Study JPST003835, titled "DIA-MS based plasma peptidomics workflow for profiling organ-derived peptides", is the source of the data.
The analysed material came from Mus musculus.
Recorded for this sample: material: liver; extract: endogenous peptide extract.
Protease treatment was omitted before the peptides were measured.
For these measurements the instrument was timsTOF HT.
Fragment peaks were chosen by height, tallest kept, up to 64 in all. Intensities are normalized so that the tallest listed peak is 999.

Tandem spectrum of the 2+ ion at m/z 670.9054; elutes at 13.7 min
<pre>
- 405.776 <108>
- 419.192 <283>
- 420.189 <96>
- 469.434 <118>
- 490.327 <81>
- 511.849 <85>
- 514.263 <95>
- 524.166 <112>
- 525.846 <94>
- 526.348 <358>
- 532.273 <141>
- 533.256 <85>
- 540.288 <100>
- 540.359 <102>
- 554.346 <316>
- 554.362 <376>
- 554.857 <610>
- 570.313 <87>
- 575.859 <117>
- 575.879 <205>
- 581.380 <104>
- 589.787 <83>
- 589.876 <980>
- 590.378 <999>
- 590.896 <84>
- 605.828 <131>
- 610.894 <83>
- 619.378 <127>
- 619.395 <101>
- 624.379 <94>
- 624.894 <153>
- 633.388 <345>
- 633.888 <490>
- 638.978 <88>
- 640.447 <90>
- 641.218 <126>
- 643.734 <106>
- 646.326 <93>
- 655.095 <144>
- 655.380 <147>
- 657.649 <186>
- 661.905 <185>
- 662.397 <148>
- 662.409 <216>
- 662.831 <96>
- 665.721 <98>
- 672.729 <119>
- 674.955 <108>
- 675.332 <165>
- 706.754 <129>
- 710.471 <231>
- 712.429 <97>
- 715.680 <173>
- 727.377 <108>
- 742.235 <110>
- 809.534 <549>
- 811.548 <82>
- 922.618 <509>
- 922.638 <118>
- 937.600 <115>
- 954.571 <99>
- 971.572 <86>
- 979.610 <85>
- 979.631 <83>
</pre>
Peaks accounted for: {"419.192": "y6", "490.327": "b9++", "514.263": "y7-H2O", "525.846": "b10++", "526.348": "b4", "532.273": "y7", "554.346": "b11++", "589.876": "b12++", "590.378": "b12++ M+1", "624.379": "b13-H2O++", "633.388": "b13++", "633.888": "b13++ M+1", "661.905": "p-H2O++", "662.397": "p-NH3++", "662.409": "p-H2O++ M+1", "710.471": "b6", "809.534": "b7", "922.618": "b8", "971.572": "y11", "979.631": "b9"}
Match: [Acetyl]-AKKRIAVIGAGASG
ID confidence: 0.99
Other candidates: none in contention
Mods: acetylation on the N-terminus
Molecular formula: C58H105N19O17
Mass error: +2.0 ppm
Share of listed intensity explained: 52%
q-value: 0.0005
Protein match: Flavin-containing monooxygenase 5 (Fmo5, P97872)
Species: Mus musculus
Precursor neutral mass: 1339.796 Da